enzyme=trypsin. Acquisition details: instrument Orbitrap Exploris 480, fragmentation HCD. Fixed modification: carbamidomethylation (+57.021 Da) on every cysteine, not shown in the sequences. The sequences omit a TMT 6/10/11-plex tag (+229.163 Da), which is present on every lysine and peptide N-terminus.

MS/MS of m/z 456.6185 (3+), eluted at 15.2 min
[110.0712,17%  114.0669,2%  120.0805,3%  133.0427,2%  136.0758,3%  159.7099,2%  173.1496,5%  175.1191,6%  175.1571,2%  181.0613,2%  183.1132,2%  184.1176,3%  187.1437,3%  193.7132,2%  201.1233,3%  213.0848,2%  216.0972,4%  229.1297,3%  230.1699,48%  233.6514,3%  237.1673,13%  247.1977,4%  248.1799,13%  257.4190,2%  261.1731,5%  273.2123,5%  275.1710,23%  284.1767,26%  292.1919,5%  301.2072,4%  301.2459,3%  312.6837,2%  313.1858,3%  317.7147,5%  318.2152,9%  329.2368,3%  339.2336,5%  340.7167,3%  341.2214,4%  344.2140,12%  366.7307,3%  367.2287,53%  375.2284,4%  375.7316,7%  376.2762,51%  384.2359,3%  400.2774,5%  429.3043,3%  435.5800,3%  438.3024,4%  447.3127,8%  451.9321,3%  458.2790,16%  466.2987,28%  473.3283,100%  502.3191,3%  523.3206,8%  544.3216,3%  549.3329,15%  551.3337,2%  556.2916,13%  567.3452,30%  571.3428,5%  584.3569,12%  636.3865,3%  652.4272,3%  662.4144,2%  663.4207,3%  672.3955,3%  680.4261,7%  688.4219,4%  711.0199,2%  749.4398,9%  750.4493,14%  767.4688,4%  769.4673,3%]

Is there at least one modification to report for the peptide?
None to report.

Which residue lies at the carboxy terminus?
Lysine, i.e. K.

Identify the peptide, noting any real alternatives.
* HVTLSQPK [secure]

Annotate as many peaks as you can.
110.0712 [H immonium], 183.1132 [int. VT-H2O], 184.1176 [b1++], 201.1233 [int. VT], 216.0972 [int. SQ], 230.1699 [tag ion], 233.6514 [b2++], 237.1673 [y2++], 275.1710 [b3-H2O++], 284.1767 [b3++], 339.2336 [a1], 340.7167 [b4++], 367.2287 [b1], 375.2284 [b5-H2O++], 376.2762 [y1], 384.2359 [b5++], 438.3024 [a2], 466.2987 [b2], 473.3283 [y2], 549.3329 [b3-H2O], 567.3452 [b3], 584.3569 [y3-NH3], 662.4144 [b4-H2O], 680.4261 [b4], 688.4219 [y4], 749.4398 [b5-H2O], 767.4688 [b5]

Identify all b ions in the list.
b1, b2, b3, b4 and b5.